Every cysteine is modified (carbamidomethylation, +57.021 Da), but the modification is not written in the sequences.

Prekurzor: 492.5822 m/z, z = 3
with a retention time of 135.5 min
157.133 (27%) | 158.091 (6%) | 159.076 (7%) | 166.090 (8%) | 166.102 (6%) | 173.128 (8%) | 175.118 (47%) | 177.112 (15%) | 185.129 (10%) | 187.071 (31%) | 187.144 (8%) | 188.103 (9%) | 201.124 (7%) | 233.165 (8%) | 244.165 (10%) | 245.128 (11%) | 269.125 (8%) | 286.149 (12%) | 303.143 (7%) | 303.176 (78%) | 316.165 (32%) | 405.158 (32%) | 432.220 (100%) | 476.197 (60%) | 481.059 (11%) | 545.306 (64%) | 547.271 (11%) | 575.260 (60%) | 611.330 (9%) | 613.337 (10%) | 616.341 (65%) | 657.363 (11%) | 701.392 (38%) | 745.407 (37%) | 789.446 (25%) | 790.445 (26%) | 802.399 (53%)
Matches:
- CPFAVVGEAIEQR, 0.99
PTMs: only the fixed ones
Calculated mass: 1474.7238 Da
Matched intensity: 73%
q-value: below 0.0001
Taxon: Pseudomonas aeruginosa
Fragment annotation:
y3 432.220
y2 303.176
y5 616.341
y4 545.306
b5 575.260
b4 476.197
y7 802.399
y1 175.118
int. PFA 316.165
b3 405.158
int. GE 187.071
int. AI-CO 157.133
y2-NH3 286.149
int. PF 245.128
a5 547.271
int. AI 185.129
int. GE-CO 159.076
y1-NH3 158.091

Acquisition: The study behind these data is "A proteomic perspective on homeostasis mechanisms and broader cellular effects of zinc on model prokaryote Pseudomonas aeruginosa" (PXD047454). The sample was sourced from Pseudomonas aeruginosa PAO1. Experimental condition: material: cells; medium: M9 minimal medium; time: 16 h (mid-log phase). The protease here was trypsin. Acquisition instrument: Q Exactive.